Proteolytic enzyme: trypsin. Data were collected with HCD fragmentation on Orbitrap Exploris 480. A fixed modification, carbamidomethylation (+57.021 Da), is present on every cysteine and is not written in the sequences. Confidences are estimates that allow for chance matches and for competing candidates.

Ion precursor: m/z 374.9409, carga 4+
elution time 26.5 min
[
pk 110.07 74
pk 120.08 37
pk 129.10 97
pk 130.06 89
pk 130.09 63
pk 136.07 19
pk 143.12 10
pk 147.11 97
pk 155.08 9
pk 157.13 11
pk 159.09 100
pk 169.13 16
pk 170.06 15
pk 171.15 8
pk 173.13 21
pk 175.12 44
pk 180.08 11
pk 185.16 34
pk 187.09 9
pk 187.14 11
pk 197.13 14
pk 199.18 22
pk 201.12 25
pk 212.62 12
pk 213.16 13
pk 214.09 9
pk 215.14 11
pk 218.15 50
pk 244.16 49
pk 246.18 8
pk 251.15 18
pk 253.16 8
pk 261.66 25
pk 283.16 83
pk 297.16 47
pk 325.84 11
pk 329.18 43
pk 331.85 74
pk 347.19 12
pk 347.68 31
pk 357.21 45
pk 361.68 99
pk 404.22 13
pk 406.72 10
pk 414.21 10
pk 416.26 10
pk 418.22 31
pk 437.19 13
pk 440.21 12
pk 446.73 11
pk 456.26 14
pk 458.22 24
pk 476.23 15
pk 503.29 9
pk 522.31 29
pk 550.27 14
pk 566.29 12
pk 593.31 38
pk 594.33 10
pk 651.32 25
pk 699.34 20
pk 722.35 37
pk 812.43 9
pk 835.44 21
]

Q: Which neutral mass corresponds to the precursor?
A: In daltons, 1495.734, from (m/z − 1.00728) × 4.

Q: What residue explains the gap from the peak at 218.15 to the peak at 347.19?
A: Delta = 129.04; match: glutamate (E) (residue mass 129.04).

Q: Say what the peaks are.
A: y_1 +K at 147.11, y_2 +A at 218.15, y_3 +E at 347.19, y_4 +E at 476.23, b_4 at 456.26, b_5 +H at 593.31, b_5++ at 297.16, b_6 +E at 722.35, b_6++ at 361.68, b_7 +L at 835.44, b_7++ at 418.22, y_1-H2O at 129.10, y_1-NH3 at 130.09, y_2-NH3 at 201.12, y_3-H2O at 329.18, y_4-H2O at 458.22, b_2-NH3 at 253.16, immonium H at 110.07, immonium W at 159.09

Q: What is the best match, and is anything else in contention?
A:
#1 IREGHELWEEAK (0.99)

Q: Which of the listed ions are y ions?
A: y1, y2, y3 and y4.

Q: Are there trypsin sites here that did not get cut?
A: The enzyme failed to cut after R2, giving a count of 1.

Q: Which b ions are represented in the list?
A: b4, b5, b6 and b7.

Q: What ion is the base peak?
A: At m/z 159.09: immonium W, corresponding to the immonium ion of tryptophan.